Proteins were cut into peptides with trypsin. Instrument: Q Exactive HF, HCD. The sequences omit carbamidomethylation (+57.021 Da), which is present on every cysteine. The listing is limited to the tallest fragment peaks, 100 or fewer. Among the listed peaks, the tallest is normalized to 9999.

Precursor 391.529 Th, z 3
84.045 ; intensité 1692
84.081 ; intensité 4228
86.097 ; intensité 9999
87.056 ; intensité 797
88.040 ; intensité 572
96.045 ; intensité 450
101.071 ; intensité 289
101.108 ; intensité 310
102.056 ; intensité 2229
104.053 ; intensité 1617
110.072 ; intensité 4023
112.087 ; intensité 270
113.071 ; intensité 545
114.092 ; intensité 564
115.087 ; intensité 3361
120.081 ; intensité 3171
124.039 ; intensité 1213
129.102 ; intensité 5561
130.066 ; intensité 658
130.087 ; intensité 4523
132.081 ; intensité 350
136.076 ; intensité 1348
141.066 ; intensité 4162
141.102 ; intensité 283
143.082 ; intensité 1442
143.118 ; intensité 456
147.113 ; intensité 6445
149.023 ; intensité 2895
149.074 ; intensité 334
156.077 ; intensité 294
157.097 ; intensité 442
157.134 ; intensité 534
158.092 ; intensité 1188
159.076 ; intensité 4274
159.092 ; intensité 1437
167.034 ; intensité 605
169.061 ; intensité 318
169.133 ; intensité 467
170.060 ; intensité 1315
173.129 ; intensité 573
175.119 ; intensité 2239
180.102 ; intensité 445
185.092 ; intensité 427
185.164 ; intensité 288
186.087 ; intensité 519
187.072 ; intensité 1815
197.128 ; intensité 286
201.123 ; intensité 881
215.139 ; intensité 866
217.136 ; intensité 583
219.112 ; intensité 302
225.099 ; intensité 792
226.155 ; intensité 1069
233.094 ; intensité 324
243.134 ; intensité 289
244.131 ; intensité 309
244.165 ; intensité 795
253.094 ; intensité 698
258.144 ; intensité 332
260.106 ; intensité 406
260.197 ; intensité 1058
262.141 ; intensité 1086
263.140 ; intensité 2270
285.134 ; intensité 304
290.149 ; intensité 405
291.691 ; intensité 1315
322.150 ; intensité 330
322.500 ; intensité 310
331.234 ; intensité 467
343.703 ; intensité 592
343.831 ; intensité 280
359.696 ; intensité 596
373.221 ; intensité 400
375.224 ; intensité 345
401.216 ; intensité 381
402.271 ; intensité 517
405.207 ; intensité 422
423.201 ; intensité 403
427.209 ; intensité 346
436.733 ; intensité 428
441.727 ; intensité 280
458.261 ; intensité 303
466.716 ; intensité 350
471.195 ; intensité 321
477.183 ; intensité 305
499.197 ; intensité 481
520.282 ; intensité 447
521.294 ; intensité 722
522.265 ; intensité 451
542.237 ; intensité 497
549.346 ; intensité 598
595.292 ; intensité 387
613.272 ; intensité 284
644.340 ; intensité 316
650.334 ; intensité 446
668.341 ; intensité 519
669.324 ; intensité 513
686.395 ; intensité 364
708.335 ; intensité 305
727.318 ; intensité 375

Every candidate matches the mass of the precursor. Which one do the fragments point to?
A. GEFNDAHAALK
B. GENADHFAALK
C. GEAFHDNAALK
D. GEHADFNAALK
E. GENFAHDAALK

GENADHFAALK, choice B.

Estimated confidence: firm
Ions assigned: 84.05 (imm(E-H2O)), 84.08 (imm(K-NH3)), 86.10 (imm(L/I)), 87.06 (imm(N)), 88.04 (imm(D)), 101.11 (imm(K)), 102.06 (imm(E)), 110.07 (imm(H)), 120.08 (imm(F)), 129.10 (y1-H2O), 130.09 (y1-NH3), 147.11 (y1), 159.08 (a2), 169.06 (b2-H2O), 187.07 (b2), 260.20 (y2), 290.15 (int. FAA), 331.23 (y3), 343.70 (y6++), 401.22 (y7++), 402.27 (y4), 427.21 (int. HFAA), 436.73 (y8++), 471.20 (int. ADHF), 686.40 (y6)